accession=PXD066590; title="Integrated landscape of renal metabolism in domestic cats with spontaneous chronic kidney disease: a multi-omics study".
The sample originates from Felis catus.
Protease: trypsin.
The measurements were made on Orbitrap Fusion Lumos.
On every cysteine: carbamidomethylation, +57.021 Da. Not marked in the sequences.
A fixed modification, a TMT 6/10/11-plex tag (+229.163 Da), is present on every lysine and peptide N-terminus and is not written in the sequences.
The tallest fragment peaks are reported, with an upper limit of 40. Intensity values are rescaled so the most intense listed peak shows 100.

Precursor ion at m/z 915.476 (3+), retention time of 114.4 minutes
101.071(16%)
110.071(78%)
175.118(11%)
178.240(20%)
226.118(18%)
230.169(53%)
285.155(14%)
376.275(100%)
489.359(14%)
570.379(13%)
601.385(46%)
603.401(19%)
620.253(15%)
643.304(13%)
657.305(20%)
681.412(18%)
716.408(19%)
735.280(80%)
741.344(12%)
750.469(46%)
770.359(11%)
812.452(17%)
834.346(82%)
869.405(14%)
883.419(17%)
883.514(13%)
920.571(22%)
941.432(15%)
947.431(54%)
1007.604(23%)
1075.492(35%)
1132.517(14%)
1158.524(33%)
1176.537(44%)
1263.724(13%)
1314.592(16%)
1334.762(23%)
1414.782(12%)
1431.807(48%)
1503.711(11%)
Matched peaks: [(376.275, "y1 +K"), (489.359, "y2 +I"), (603.401, "y3 +N"), (750.469, "y4 +F"), (920.571, "y6 +GI"), (1007.604, "y7 +S"), (1263.724, "y10 +GAQ"), (1334.762, "y11 +A"), (1431.807, "y12 +P"), (716.408, "y12²⁺"), (620.253, "b3 +DCD"), (735.280, "b4 +D"), (834.346, "b5 +V"), (947.431, "b6 +L"), (1075.492, "b7 +Q"), (1176.537, "b8 +T"), (657.305, "b9²⁺ +H"), (741.344, "b11²⁺ +PA"), (869.405, "b14²⁺ +GAQ"), (941.432, "b16²⁺ +SG"), (1414.782, "y12-NH3"), (1158.524, "b8-H2O"), (226.118, "PAG internal"), (101.071, "imm Q"), (110.071, "imm H"), (230.169, "whole tag")]
Rank 1: DCDDVLQTHPAGAQSGIFNIK
Probability: 99%
PTMs: only the fixed ones
Formula: C113[13C]8H192N30[15N]2O38S
Theoretical neutral mass: 2743.4005 Da
Matched intensity: 80%
Bond coverage: 16 of 20
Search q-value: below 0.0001
Source protein: Fibrinogen alpha chain (FGA, A0ABI7Z0H7)
Location: 662-682
Protein's organism: Felis catus
Measured neutral mass: 2743.406 Da
Residues whose order the peaks leave open: D1-D3, G12-Q14